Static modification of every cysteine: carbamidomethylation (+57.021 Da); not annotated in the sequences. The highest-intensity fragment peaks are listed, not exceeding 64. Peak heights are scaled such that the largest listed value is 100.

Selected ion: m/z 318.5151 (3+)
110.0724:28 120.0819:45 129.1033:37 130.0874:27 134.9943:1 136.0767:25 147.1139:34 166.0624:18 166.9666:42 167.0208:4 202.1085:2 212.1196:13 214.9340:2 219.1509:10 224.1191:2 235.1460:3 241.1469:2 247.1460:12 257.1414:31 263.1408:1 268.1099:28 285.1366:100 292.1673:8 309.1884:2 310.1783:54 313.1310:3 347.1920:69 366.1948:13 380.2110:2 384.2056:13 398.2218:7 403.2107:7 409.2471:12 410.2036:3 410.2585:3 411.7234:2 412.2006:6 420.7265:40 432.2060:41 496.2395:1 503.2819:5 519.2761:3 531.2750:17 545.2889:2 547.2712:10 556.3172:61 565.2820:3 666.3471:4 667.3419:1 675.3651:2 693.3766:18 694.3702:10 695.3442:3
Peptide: IFHFVYK
Chance of being right: 99%
Modifications: none; Formula: C50H68N10O9; Precursor mass error: +6.7 ppm; Stretches of unproven order: none
Fragment matches: [(285.1366, "int. FH"), (347.1920, "y5++"), (556.3172, "y4+"), (310.1783, "y2+"), (120.0819, "Imm-F"), (432.2060, "int. FHF"), (420.7265, "y6++"), (129.1033, "y1-H2O+"), (147.1139, "y1+"), (257.1414, "int. FH-CO"), (110.0724, "Imm-H"), (130.0874, "y1-NH3+"), (136.0767, "Imm-Y"), (693.3766, "y5+"), (531.2750, "int. FHFV"), (384.2056, "int. HFV"), (409.2471, "y3+"), (247.1460, "int. FV"), (219.1509, "int. FV-CO"), (547.2712, "int. HFVY"), (292.1673, "y2-H2O+"), (398.2218, "b3+"), (235.1460, "int. VY-CO"), (380.2110, "b3-H2O+"), (545.2889, "b4+"), (263.1408, "int. VY")]

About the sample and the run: The sample originates from Homo sapiens. Fragment ions were generated by HCD.